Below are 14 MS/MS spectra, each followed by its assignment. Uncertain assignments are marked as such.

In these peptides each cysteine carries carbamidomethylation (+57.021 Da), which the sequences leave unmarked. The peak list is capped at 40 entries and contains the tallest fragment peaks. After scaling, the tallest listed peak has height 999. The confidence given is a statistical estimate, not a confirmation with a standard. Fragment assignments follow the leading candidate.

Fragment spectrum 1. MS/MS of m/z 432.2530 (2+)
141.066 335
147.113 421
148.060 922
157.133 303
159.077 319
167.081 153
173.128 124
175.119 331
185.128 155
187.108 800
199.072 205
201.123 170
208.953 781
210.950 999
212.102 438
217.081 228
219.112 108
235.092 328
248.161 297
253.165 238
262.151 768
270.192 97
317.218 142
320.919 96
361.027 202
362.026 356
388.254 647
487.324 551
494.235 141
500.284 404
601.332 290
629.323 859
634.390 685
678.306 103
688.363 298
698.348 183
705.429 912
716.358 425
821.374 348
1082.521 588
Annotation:
147.113 y1
317.218 y3
388.254 y4
487.324 y5
634.390 y6
705.429 y7
159.077 b2
141.066 b2-H2O
212.102 b3-H2O
Possible peptides:
- GTAFVAGLK (prob. 0.98)
Chemical formula: C40H66N10O11
Calculated monoisotopic mass: 862.4913 Da
Protein match: Death domain-containing protein (thoc-1, Q9N5E3)
Location: 365-373
Organism: Caenorhabditis elegans

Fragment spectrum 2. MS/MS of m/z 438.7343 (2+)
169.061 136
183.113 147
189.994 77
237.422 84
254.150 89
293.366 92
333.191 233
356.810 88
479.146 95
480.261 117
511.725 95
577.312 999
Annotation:
333.191 y2
480.261 y3
577.312 y4
169.061 b2-H2O
Possible peptides:
- EGIPFWK (prob. 0.80)
- none of these (prob. 0.20)

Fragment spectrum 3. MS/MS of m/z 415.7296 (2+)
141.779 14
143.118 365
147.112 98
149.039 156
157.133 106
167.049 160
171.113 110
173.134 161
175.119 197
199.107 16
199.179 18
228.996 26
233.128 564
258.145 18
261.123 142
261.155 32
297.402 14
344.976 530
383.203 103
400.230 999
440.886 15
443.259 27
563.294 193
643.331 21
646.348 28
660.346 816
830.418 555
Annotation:
175.119 y1
400.230 y3
563.294 y4
660.346 y5
171.113 b2
383.203 y3-NH3
143.118 a2
233.128 internal-PY-CO
261.123 internal-PY
Possible peptides:
- AVPYPQR (prob. 0.70)
- none of these (prob. 0.30)

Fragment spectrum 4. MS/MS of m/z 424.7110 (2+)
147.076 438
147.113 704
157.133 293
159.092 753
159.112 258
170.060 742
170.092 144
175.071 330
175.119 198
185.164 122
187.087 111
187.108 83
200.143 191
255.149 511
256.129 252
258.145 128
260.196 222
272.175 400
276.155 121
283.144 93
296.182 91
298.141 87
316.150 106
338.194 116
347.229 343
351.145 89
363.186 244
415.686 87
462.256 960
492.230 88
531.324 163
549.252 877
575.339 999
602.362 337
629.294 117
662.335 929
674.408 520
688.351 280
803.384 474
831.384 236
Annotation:
147.113 y1
276.155 y2
363.186 y3
492.230 y4
549.252 y5
662.335 y6
258.145 y2-H2O
272.175 a2
159.092 W immonium
Possible peptides:
- WLGESEK (prob. 0.98)
Chemical formula: C38H57N9O13
Calculated monoisotopic mass: 847.4076 Da
Protein match: vesicle-fusing ATPase (vps-4, Q9BL83)
Location: 192-198
Organism: Caenorhabditis elegans

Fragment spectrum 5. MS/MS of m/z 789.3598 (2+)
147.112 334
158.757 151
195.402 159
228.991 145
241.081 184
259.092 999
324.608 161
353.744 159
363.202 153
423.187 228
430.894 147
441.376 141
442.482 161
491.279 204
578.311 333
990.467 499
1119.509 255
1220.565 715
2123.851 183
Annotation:
147.112 y1
990.467 y9
1119.509 y10
1220.565 y11
259.092 b2
241.081 b2-H2O
Possible peptides:
- EEVTESNGEVEEVK (prob. 0.90)
Chemical formula: C64H104N16O30
Calculated monoisotopic mass: 1576.7104 Da
Protein match: Calcium uptake protein 1 homolog, mitochondrial (micu-1, Q95PZ2)
Location: 137-150
Organism: Caenorhabditis elegans

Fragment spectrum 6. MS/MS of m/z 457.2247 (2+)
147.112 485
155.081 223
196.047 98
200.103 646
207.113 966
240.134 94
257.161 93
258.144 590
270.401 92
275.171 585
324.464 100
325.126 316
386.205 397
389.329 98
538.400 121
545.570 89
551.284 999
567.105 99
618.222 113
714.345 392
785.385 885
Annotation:
147.112 y1
275.171 y2
551.284 y4
714.345 y5
785.385 y6
200.103 b3
257.161 y2-H2O
258.144 y2-NH3
386.205 y3-H2O
Possible peptides:
- GAAYFEQK (prob. 0.95)
Chemical formula: C42H60N10O13
Calculated monoisotopic mass: 912.4341 Da
Protein match: Large ribosomal subunit protein uL13 (rpl-13A, Q27389)
Location: 164-171
Organism: Caenorhabditis elegans

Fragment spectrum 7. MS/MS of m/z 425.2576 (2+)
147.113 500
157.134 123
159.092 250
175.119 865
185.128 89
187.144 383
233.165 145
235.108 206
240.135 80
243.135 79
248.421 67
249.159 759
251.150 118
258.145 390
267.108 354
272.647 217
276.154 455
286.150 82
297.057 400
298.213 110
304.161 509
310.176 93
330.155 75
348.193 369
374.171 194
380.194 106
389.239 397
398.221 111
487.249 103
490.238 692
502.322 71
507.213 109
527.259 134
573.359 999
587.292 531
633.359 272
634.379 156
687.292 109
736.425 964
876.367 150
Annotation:
147.113 y1
276.154 y2
389.239 y3
502.322 y4
573.359 y5
736.425 y6
348.193 b3
258.145 y2-H2O
249.159 a2
157.134 internal-AL-CO
185.128 internal-AL
235.108 internal-YA
243.135 internal-IE
298.213 internal-ALI
Possible peptides:
- IYALIEK (prob. 0.95)
Chemical formula: C41H68N8O11
Calculated monoisotopic mass: 848.5008 Da

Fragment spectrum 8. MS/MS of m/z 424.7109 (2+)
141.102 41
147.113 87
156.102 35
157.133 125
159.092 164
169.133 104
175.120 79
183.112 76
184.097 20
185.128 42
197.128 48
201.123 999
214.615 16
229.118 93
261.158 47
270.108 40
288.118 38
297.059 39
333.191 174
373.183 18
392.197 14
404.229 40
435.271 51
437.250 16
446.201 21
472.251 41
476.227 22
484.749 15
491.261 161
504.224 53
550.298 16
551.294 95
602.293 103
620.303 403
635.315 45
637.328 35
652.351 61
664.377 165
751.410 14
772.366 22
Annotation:
147.113 y1
333.191 y2
404.229 y3
491.261 y4
620.303 y5
229.118 b2
602.293 y5-H2O
201.123 a2
270.108 internal-ESA-H2O
288.118 internal-ESA
159.092 W immonium
Possible peptides:
- DLESAWK (prob. 0.85)
- none of these (prob. 0.15)
Chemical formula: C38H57N9O13
Calculated monoisotopic mass: 847.4076 Da
Protein match: Guanyl-specific ribonuclease pgl-1 (pgl-1, Q9TZQ3)
Location: 337-343
Organism: Caenorhabditis elegans

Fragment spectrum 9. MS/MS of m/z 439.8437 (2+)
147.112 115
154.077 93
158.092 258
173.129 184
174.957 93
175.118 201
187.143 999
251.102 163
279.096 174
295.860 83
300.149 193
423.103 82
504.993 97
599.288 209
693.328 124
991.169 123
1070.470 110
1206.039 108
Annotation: none
Possible peptides: no reliable match

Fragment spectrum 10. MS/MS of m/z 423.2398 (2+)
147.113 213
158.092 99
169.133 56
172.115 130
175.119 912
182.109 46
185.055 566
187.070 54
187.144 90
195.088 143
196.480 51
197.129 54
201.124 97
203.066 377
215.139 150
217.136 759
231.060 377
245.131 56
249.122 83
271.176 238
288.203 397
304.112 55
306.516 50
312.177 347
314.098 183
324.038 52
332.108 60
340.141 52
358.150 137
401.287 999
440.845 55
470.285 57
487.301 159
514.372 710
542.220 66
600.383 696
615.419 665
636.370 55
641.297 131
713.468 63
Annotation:
175.119 y1
288.203 y2
401.287 y3
514.372 y4
615.419 y5
231.060 b2
332.108 b3
158.092 y1-NH3
271.176 y2-NH3
314.098 b3-H2O
203.066 a2
304.112 a3
187.144 internal-TL-CO
197.129 internal-TL-H2O
215.139 internal-TL
Possible peptides:
- DDTLLLR (prob. 0.90)
Chemical formula: C36H64N10O13
Calculated monoisotopic mass: 844.4654 Da

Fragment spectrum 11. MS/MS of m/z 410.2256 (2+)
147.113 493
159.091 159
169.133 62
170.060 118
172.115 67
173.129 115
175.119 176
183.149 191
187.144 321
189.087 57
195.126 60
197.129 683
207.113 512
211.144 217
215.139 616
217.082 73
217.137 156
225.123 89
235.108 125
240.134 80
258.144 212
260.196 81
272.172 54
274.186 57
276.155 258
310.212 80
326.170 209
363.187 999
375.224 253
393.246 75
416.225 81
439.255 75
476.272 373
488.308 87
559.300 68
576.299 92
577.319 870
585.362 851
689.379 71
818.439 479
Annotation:
147.113 y1
276.155 y2
363.187 y3
476.272 y4
577.319 y5
258.144 y2-H2O
225.123 b2-H2O
326.170 b3-H2O
439.255 b4-H2O
215.139 a2
189.087 internal-SE-CO
217.082 internal-SE
Possible peptides:
- EITLSEK (prob. 0.95)
Chemical formula: C35H62N8O14
Calculated monoisotopic mass: 818.4385 Da
Protein match: Mediator of RNA polymerase II transcription subunit 1.1 (sop-3, Q9N4G4)
Location: 165-171
Organism: Caenorhabditis elegans

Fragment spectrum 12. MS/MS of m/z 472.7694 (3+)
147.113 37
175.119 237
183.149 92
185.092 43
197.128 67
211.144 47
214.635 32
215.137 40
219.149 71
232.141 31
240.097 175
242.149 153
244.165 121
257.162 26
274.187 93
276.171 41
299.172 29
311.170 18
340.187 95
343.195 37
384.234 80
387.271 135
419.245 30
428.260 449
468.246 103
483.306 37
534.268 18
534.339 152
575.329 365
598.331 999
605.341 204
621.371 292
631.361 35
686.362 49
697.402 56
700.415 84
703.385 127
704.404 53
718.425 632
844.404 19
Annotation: none
Possible peptides: unidentified

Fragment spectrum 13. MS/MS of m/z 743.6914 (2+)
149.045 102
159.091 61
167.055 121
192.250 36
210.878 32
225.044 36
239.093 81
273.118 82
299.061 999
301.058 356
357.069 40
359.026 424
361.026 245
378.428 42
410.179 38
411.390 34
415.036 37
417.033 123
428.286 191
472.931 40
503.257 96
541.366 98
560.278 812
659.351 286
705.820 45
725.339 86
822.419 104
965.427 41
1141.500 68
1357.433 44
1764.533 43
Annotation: none
Possible peptides: no confident match

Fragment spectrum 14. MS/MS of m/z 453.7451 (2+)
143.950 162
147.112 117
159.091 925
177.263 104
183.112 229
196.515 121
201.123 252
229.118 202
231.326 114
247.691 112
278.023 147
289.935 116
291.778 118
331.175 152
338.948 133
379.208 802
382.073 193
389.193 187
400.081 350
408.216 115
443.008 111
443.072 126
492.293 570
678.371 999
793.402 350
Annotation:
379.208 y3
492.293 y4
678.371 y5
793.402 y6
229.118 b2
331.175 y5-NH3^2+
201.123 a2
159.091 W immonium
Possible peptides:
- LDWLFGR (prob. 0.80)
- none of these (prob. 0.20)

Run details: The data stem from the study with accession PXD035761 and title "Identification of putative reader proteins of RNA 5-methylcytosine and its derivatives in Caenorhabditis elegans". Species: Caenorhabditis elegans. Digestion of the proteins employed trypsin. Acquired on Q Exactive. Where isotope peaks gave a fragment's charge, it was converted to its singly charged m/z.